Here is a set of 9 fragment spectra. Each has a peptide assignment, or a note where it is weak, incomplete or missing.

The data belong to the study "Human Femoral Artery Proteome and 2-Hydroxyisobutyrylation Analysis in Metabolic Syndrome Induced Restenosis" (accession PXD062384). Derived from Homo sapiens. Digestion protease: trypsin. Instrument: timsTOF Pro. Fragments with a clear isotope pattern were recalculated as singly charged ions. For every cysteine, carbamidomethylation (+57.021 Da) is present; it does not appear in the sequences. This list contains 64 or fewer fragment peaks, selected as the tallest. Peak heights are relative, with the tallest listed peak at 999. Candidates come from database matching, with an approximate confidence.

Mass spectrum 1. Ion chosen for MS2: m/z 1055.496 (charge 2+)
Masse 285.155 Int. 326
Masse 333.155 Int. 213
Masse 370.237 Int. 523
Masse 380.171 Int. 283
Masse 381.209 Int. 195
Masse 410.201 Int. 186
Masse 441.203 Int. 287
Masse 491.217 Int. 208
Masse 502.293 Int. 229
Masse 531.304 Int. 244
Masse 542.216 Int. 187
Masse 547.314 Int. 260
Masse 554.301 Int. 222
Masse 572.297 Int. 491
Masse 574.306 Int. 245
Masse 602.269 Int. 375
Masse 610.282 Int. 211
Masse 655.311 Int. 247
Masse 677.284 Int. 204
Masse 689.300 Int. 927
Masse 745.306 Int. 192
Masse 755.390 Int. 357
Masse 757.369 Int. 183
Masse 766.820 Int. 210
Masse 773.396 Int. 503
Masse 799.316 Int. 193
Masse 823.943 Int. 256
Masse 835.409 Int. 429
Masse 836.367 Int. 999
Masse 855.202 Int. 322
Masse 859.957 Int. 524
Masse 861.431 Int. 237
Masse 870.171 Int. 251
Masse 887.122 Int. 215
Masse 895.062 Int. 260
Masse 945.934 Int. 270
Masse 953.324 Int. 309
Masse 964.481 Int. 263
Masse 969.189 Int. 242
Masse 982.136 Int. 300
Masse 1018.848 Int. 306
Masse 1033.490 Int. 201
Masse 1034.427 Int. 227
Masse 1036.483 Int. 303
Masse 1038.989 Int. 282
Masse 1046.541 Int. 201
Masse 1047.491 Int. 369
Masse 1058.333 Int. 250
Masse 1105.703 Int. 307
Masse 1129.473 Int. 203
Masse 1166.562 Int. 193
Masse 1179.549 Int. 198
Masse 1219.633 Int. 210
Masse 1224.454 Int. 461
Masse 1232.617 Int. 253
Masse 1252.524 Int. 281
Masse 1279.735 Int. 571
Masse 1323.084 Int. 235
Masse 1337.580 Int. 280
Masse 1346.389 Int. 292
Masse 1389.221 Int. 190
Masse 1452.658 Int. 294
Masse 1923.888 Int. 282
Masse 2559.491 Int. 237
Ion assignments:
- y_8, 836.367
- y_7, 689.300
- b_7, 773.396
- y_6, 602.269
- b_7-H2O, 755.390
- b_3, 285.155
- y_10, 1036.483
- y_12, 1337.580
- y_3-H2O, 333.155
- b_4-NH3, 381.209
Suggested sequence: GQVLFNNWDSIFSGHGGQF [strong, 90%]
Neutral mass: 2108.977 Da

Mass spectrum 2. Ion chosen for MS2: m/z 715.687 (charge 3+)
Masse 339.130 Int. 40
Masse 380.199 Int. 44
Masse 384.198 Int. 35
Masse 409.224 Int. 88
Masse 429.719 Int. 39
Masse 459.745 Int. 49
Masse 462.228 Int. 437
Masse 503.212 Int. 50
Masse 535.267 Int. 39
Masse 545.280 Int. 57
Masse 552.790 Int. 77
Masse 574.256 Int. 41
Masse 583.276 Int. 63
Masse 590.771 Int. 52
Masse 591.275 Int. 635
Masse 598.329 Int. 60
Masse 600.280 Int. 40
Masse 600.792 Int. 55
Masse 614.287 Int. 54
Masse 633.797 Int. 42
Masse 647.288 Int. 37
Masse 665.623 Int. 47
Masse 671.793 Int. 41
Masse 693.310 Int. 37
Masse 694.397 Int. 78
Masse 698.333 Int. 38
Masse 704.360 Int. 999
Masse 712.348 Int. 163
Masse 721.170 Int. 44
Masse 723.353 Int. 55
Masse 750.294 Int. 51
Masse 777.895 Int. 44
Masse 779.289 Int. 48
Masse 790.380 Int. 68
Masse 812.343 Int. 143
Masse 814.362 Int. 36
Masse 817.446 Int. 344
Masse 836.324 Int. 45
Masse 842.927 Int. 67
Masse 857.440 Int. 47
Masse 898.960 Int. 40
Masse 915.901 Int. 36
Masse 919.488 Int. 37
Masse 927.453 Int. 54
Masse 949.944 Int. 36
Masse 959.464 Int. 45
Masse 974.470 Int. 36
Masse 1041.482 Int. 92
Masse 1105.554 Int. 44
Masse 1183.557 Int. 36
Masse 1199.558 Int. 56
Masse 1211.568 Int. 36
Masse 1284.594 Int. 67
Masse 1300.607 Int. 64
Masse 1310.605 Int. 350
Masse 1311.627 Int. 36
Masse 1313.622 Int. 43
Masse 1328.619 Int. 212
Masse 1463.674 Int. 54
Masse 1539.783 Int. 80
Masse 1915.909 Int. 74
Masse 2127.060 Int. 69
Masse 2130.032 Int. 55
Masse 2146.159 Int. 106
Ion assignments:
- y_6, 704.360
- y_5, 591.275
- y_4, 462.228
- b_11-H2O, 1310.605
- y_7, 817.446
- b_11, 1328.619
- b_12-H2O++, 712.348
- b_9, 1041.482
- y_7++, 409.224
- y_9++, 552.790
- y_16, 1915.909
- b_10++, 614.287
- y_8++, 459.745
- b_13++, 777.895
- y_5-NH3, 574.256
- y_16-NH3++, 949.944
Suggested sequence: TKPENQDIDWTLLEGETR [strong, 90%]
Neutral mass: 2144.039 Da

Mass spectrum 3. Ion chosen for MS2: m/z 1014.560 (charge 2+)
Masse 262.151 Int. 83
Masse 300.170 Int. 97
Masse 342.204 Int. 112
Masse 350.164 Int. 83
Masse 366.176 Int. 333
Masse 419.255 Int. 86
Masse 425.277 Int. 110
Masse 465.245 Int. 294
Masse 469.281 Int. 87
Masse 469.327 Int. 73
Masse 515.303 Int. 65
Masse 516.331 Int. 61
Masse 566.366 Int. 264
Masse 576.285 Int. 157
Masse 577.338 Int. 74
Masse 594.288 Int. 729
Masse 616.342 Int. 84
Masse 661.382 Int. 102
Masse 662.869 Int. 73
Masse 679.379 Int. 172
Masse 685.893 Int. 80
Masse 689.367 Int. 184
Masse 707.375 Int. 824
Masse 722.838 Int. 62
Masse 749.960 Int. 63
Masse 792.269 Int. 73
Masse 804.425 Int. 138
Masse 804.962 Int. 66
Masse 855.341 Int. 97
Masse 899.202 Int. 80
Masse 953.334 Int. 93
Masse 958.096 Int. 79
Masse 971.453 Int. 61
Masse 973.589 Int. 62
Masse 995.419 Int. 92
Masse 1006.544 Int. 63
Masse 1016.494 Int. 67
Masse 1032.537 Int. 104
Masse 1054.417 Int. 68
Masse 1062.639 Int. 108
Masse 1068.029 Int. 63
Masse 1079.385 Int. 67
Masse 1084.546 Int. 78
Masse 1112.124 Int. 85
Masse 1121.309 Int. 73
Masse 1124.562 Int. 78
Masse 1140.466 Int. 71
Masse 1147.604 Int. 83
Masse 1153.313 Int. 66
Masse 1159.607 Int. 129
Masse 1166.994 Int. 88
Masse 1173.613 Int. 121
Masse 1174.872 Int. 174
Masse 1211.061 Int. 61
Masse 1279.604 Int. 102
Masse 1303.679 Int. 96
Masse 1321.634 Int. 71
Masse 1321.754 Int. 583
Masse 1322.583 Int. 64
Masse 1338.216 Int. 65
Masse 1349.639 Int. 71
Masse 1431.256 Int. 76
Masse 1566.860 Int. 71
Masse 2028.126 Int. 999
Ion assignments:
- p, 2028.126
- b_6, 707.375
- b_5, 594.288
- y_12, 1321.754
- b_3, 366.176
- b_4, 465.245
- b_6-H2O, 689.367
- a_6, 679.379
- b_5-H2O, 576.285
- b_7, 804.425
- int. LVE, 342.204
- y_12++, 661.382
Suggested sequence: N[Deamidated]HLVEIPPNLPSSLVELR [moderate, 70%]
Neutral mass: 2027.105 Da

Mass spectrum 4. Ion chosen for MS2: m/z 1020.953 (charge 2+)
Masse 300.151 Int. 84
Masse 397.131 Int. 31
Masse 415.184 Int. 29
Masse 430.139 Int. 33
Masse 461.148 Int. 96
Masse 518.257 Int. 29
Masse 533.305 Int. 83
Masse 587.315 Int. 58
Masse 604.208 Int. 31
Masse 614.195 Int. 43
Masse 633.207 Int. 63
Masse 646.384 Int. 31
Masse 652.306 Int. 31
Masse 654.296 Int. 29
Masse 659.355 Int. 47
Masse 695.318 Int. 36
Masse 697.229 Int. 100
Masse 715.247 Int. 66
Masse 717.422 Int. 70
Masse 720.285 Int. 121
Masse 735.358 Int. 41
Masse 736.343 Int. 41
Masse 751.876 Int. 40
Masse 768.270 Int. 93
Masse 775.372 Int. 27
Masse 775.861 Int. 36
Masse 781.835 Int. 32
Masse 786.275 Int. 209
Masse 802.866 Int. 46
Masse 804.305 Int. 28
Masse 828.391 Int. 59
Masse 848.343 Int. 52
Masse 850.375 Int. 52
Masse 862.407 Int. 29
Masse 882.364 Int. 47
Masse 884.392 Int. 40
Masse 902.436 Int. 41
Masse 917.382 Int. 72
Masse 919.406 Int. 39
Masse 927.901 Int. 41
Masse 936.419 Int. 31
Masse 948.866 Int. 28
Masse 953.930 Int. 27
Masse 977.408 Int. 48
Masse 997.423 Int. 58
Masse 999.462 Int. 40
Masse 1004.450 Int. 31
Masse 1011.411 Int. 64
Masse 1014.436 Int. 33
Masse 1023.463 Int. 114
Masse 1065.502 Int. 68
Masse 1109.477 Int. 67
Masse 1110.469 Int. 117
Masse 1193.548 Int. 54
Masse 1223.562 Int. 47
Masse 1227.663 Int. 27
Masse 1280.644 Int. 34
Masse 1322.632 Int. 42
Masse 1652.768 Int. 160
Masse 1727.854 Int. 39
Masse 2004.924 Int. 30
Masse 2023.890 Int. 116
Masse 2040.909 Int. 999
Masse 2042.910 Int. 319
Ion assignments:
- y_14, 1652.768
- b_7, 720.285
- y_9, 1065.502
- y_10, 1193.548
- b_8, 848.343
- y_6, 659.355
- y_8, 902.436
- y_16++, 927.901
- y_15++, 884.392
- y_16-NH3++, 919.406
- y_11-H2O++, 652.306
Suggested sequence: GESDPAYQQYQDAAN[Deamidated]NLR [weak, 40%]; alternatively GESDPAYQQYQDAANN[Deamidated]LR [very weak, 35%]; alternatively GESDPAYQQYQ[Deamidated]DAANNLR [very weak, 5%]
The doubt is over which residue is modified.
Neutral mass: 2039.891 Da

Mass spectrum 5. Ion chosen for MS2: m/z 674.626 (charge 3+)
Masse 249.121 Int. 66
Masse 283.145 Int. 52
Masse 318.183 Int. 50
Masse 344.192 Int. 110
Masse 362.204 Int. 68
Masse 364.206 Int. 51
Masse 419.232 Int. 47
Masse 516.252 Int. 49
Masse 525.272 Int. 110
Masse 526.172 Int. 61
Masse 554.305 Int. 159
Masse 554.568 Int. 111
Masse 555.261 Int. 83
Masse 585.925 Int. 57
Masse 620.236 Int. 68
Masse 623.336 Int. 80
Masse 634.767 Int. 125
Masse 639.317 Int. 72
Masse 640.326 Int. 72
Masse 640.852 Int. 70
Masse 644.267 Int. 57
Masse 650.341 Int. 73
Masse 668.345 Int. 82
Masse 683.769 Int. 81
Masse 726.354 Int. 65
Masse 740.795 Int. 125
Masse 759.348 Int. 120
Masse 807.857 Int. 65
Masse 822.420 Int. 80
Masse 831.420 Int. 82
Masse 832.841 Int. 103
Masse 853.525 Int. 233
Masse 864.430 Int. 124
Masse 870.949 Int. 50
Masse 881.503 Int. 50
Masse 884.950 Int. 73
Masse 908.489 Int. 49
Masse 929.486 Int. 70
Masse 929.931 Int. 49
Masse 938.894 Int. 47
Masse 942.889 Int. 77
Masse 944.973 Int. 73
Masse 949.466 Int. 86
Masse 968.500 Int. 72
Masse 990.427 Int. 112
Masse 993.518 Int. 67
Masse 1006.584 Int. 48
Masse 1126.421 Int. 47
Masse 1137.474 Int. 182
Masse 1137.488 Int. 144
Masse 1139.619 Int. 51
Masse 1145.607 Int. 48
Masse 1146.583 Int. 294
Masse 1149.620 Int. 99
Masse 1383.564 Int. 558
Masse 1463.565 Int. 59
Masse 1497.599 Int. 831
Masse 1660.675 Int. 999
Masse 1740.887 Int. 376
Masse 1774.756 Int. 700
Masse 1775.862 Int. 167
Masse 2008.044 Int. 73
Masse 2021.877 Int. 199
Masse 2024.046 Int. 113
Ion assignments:
- y_14, 1660.675
- y_13, 1497.599
- y_12, 1383.564
- y_10, 1137.488
- y_13-NH3++, 740.795
- y_11++, 634.767
- y_7, 759.348
- y_9, 990.427
- b_3-H2O, 344.192
- b_4, 525.272
- y_5, 555.261
- y_12-NH3++, 683.769
- b_5, 639.317
- b_3, 362.204
- b_2, 249.121
Suggested sequence: FTIYNN[Deamidated]MFCAGFHEGGR [strong, 85%]; alternatively FTIYN[Deamidated]NMFCAGFHEGGR [very weak, 10%]
The doubt is over which residue is modified.
Neutral mass: 2020.856 Da

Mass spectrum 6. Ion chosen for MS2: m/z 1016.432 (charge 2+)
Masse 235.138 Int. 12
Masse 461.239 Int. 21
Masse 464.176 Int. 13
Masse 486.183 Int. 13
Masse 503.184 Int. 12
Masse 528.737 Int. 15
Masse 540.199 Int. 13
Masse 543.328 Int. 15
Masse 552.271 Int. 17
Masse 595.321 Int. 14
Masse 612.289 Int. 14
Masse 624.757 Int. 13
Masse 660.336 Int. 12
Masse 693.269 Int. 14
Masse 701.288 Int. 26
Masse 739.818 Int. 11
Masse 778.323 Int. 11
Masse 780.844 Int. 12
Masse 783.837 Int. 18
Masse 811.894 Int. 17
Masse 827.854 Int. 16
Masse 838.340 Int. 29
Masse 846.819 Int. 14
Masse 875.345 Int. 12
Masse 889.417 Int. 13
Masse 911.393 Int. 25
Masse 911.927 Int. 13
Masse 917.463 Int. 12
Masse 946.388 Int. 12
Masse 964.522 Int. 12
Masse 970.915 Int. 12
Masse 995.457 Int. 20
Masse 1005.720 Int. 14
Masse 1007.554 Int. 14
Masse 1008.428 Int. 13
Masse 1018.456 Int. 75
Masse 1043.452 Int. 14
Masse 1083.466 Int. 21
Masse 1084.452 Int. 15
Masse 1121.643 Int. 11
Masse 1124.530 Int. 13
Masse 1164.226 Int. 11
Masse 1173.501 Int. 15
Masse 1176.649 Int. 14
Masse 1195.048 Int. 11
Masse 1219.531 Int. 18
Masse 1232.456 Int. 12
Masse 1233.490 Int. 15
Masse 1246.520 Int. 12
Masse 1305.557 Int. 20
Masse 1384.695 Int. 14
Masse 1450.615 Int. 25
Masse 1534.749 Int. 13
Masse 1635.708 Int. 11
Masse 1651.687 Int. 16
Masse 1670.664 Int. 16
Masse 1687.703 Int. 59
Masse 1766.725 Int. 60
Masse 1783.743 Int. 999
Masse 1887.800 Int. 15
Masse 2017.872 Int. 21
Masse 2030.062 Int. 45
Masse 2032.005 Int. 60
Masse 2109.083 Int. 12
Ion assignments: nothing assigned
Suggested sequence: no reliable match
Neutral mass: 2030.849 Da

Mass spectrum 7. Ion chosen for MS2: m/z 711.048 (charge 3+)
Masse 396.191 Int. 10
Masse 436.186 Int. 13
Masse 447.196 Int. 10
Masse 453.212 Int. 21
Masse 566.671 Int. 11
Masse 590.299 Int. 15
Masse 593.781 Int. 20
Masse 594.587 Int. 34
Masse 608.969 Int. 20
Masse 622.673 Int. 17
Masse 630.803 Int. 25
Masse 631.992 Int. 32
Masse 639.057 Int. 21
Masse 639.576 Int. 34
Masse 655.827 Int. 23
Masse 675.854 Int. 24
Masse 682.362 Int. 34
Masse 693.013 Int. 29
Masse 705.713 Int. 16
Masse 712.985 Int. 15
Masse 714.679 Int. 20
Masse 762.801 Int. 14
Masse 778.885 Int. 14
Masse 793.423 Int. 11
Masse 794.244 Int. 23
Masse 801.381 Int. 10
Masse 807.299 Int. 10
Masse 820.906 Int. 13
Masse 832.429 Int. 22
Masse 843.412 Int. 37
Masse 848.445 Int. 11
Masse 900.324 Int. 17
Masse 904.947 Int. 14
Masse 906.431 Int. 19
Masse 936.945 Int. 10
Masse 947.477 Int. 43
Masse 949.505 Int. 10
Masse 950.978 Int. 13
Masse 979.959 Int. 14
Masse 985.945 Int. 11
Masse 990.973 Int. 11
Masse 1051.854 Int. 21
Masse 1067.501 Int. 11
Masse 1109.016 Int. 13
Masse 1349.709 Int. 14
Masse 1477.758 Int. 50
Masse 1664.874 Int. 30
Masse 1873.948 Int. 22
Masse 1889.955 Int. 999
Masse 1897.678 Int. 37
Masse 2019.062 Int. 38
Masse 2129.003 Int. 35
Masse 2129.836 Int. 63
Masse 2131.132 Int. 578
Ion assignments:
- y_17, 1889.955
- p, 2131.132
- y_13, 1477.758
- b_15-H2O, 1664.874
- y_15++, 832.429
- y_12, 1349.709
- b_14++, 793.423
- b_17++, 949.505
Suggested sequence: IKPESVQPHRPTTNPNTSK [moderate, 65%]
Neutral mass: 2130.122 Da

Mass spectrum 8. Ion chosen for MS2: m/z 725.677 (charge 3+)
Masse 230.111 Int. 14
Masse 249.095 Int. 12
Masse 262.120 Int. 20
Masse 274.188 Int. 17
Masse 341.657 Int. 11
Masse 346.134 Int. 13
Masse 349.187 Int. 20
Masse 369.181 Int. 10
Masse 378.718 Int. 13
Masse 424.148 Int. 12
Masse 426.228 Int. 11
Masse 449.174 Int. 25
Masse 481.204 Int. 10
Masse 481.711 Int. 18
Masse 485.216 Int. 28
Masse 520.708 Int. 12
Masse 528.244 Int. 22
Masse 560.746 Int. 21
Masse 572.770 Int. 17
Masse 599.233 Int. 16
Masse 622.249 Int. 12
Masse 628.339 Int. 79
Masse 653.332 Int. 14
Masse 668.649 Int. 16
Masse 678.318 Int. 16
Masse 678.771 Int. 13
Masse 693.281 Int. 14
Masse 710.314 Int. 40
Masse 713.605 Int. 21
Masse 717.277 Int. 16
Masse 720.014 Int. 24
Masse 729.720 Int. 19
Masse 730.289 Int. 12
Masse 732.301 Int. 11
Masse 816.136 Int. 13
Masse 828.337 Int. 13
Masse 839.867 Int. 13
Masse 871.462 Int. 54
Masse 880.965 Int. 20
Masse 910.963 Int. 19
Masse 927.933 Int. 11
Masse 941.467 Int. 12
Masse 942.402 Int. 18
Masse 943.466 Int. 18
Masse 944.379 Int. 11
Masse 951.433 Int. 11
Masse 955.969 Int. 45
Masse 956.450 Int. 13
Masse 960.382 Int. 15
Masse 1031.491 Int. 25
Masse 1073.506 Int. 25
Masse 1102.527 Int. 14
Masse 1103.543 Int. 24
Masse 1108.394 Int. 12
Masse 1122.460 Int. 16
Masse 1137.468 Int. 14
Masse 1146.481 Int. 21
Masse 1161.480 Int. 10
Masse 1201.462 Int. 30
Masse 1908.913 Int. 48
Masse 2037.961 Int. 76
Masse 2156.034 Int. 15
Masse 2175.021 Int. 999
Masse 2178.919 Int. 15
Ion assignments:
- p, 2175.021
- y_5, 628.339
- y_17, 2037.961
- y_7, 871.462
- y_16, 1908.913
- b_6, 710.314
- b_9, 1073.506
- y_8, 1031.491
- p-NH3+++, 720.014
- b_9-H2O++, 528.244
- b_8-H2O, 942.402
- y_2, 274.188
- b_10++, 572.770
- b_6-NH3, 693.281
- y_9, 1102.527
- y_6++, 378.718
- b_2-H2O, 249.095
- b_16++, 951.433
Suggested sequence: HESENLYSIACDKPQQ[Deamidated]VR [weak, 55%]; alternatively HESENLYSIACDKPQ[Deamidated]QVR [weak, 45%]
The doubt is over which residue is modified.
Neutral mass: 2174.009 Da

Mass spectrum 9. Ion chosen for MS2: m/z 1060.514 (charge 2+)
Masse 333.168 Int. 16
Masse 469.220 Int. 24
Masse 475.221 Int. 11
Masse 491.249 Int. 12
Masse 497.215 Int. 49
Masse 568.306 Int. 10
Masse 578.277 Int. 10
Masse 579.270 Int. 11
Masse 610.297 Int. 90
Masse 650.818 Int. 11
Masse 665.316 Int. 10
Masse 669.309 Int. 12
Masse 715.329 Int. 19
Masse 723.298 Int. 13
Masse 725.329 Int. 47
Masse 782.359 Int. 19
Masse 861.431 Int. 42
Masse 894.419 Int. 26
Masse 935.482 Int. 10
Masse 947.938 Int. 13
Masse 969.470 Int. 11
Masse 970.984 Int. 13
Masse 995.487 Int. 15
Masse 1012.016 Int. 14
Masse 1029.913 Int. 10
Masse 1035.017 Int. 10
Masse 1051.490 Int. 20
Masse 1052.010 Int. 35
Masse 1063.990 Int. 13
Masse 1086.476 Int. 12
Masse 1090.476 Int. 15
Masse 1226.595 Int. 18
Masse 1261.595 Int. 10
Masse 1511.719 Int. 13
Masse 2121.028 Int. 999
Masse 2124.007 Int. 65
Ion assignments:
- b_5, 610.297
- b_4, 497.215
- y_8, 861.431
- p-NH3++, 1052.010
- a_4, 469.220
- y_11, 1226.595
- b_9, 995.487
- y_4, 491.249
- y_5, 578.277
- y_6, 665.316
Suggested sequence: HN[Ammonia-loss]VYINGITYTPVSSTNEK [very weak, 35%]
Neutral mass: 2119.013 Da